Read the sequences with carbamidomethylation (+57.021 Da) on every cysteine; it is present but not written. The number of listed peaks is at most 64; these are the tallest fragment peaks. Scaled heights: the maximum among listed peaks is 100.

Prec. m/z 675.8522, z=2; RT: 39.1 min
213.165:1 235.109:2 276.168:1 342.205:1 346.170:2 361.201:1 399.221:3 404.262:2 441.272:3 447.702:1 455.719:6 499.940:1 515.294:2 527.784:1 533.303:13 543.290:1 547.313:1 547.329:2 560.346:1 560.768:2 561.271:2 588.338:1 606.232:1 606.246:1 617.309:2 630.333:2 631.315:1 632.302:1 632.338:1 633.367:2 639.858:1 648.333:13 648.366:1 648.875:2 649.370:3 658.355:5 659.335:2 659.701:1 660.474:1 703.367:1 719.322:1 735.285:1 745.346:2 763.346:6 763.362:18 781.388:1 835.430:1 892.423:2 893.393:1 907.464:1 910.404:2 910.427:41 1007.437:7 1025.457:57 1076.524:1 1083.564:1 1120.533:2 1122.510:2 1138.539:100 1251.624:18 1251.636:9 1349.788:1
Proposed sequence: VILDFDDEKTR - confident, 99%
Elemental formula: C59H95N15O21 | Explained intensity: 81% | Cleavages seen: 9 of 10 | From protein: Small ribosomal subunit protein bS1 (D1631_12990, A0A3M7L991) | Residues: 275-285 | Species: Chryseobacterium nematophagum | Cleavage: one end was not made by the enzyme
Labelled peaks:
213.165 1 ?
235.109 2 ?
276.168 1 y_2
342.205 1 int. ILD
346.170 2 ?
361.201 1 ?
399.221 3 ?
404.262 2 y_3
441.272 3 b_4
447.702 1 ?
455.719 6 y_7^2
499.940 1 ?
515.294 2 y_4-18
527.784 1 ?
533.303 13 y_4
543.290 1 ?
547.313 1 ?
547.329 2 ?
560.346 1 a_5
560.768 2 y_9-18^2
561.271 2 y_9-18^2 iso1
588.338 1 b_5
606.232 1 ?
606.246 1 ?
617.309 2 y_10-18^2
630.333 2 ?
631.315 1 ?
632.302 1 ?
632.338 1 ?
633.367 2 ?
639.858 1 ?
648.333 13 y_5
648.366 1 ?
648.875 2 ?
649.370 3 ?
658.355 5 ?
659.335 2 ?
659.701 1 ?
660.474 1 ?
703.367 1 b_6
719.322 1 ?
735.285 1 ?
745.346 2 y_6-18
763.346 6 ?
763.362 18 y_6
781.388 1 ?
835.430 1 ?
892.423 2 y_7-18
893.393 1 y_7-17
907.464 1 ?
910.404 2 ?
910.427 41 y_7
1007.437 7 y_8-18
1025.457 57 y_8
1076.524 1 ?
1083.564 1 ?
1120.533 2 y_9-18
1122.510 2 ?
1138.539 100 y_9
1251.624 18 y_10
1251.636 9 ?
1349.788 1 ?

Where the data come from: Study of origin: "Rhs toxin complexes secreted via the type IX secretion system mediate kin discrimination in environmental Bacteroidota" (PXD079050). The sample comes from Chryseobacterium nematophagum. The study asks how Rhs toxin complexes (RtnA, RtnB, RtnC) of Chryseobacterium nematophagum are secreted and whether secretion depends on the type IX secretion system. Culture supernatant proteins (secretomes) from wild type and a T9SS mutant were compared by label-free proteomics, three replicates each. Experimental condition: material: culture supernatant (secreted proteins); time: overnight culture; extract: TCA precipitation. The digestion used trypsin. The instrument was timsTOF HT.